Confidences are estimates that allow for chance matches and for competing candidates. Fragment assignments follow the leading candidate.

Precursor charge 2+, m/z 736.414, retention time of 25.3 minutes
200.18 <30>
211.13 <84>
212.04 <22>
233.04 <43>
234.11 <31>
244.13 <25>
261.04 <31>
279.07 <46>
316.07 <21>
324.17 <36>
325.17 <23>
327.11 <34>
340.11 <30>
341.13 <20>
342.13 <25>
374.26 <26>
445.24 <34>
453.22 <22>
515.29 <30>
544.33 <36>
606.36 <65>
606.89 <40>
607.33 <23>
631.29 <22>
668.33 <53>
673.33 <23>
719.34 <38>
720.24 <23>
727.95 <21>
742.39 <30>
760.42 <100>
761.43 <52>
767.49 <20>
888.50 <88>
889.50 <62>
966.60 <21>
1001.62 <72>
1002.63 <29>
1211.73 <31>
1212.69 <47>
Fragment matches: 233.04 a2 | 261.04 b2 | 340.11 b3-H2O | 374.26 y4 | 445.24 y5 | 453.22 b4-H2O | 544.33 y6 | 606.36 y12 2+ | 673.33 y7 | 760.42 y8 | 761.43 y8 isotope | 888.50 y9 | 889.50 y9 isotope | 1001.62 y10 | 1002.63 y10 isotope | 1211.73 y12
Possible peptides:
  EMPLLKSEVAAGVK	99%
Elemental formula: C65H114N16O20S | Cleavages seen: 8 of 13 | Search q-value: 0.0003 | Organism: Homo sapiens | Observed mass: 1470.813 Da | Residues the ladder does not order: E1-M2, P3-L4, A11-K14

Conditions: Sample organism: Homo sapiens. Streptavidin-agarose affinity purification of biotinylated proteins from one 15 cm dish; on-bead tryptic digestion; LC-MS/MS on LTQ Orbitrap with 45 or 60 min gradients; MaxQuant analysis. Experimental condition: strain: HEK293A; material: cells; genotype: co-transfected NTD-RRP1B and CTD-PP1g split TurboID; treatment: biotin labeling; time: 4 h biotin labeling; extract: streptavidin affinity purification, on-bead digestion. Protein digestion was performed with trypsin. Fragmentation was carried out by HCD, with LTQ Orbitrap as the instrument. The fragment scans are low resolution (about ±0.5 m/z).